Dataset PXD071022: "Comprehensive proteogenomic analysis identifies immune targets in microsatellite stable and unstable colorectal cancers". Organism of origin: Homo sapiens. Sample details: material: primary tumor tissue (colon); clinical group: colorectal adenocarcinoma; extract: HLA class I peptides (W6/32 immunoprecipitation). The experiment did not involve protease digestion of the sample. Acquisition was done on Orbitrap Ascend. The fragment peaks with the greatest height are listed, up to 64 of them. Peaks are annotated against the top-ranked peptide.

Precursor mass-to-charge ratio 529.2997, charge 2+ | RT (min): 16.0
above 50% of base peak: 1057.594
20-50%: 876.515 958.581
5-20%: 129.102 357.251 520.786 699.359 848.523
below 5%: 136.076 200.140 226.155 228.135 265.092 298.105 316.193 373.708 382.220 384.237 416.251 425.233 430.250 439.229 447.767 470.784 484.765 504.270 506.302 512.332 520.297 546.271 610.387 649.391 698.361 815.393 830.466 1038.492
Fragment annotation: immonium Y (136.076), a2 (200.140), b2 (228.135), b5-H2O 2+ (316.193), b6-NH3 2+ (373.708), b6 2+ (382.220), b3 (384.237), b7-NH3 2+ (430.250), b4 (512.332), p-H2O 2+ (520.297), p-NH3 2+ (520.786), y4 (546.271), b5 (649.391), y6 (830.466), a7 (848.523), b7 (876.515), p (1057.594)
Best candidate: VQRKHNLY (99%)
Modifications: none | Precursor error: +1.9 ppm | Intensity explained: 63% | Bonds covered: 6 of 7 | Protein: Protein Niban 2 (NIBAN2, Q96TA1) | Residues: 558-565 | Protein's organism: Homo sapiens | Neutral mass: 1056.585 Da